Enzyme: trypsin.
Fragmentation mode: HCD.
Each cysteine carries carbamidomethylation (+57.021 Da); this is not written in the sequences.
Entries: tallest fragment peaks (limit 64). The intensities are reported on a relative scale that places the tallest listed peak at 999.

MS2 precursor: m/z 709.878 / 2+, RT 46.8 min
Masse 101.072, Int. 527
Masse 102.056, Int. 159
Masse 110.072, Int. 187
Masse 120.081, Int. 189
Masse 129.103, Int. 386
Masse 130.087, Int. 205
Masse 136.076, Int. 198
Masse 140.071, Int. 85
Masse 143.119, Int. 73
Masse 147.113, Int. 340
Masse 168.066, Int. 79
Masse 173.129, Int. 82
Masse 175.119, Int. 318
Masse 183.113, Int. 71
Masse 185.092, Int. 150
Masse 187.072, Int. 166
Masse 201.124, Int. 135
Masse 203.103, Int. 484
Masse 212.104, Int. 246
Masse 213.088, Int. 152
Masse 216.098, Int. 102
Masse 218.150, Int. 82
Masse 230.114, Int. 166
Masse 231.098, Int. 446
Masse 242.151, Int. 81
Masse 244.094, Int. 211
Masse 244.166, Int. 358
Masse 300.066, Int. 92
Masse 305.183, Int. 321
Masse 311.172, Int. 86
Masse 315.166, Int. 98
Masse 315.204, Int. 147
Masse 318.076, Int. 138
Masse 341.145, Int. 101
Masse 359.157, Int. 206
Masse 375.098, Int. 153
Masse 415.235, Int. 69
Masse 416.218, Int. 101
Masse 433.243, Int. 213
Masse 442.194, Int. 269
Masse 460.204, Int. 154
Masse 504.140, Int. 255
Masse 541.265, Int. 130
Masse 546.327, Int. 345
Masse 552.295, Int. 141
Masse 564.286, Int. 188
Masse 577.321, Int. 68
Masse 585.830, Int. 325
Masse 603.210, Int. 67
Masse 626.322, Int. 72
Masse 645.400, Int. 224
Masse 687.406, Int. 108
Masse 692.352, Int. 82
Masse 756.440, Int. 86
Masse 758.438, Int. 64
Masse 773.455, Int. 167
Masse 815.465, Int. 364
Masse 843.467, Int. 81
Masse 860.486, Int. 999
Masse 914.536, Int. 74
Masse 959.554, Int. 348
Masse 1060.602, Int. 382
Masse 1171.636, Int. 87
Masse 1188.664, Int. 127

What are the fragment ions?
y8 860.486
Q immonium 101.072
a2 203.103
b2 231.098
y1-H2O 129.103
y10 1060.602
y9 959.554
y5 546.327
y1 147.113
y11-H2O 2+ 585.830
y3 305.183
b4-H2O 442.194
QT-H2O internal 212.104
y6 645.400
y4 433.243
b3 359.157
y1-NH3 130.087
y7 773.455
QT internal 230.114
E immonium 102.056
b4 460.204
b2-H2O 213.088
y2-NH3 201.124
b5-H2O 541.265
y11 1188.664
SQ internal 216.098
y4-NH3 416.218
b3-H2O 341.145
VSQ internal 315.166
y11-NH3 1171.636
y2 218.150
y8-NH3 843.467
LQ internal 242.151
y4-H2O 415.235

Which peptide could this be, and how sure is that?
TEQTVSQVLQSAK (0.99)

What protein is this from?
Coatomer subunit zeta-1 (COPZ1, P61923), residues 156 to 168.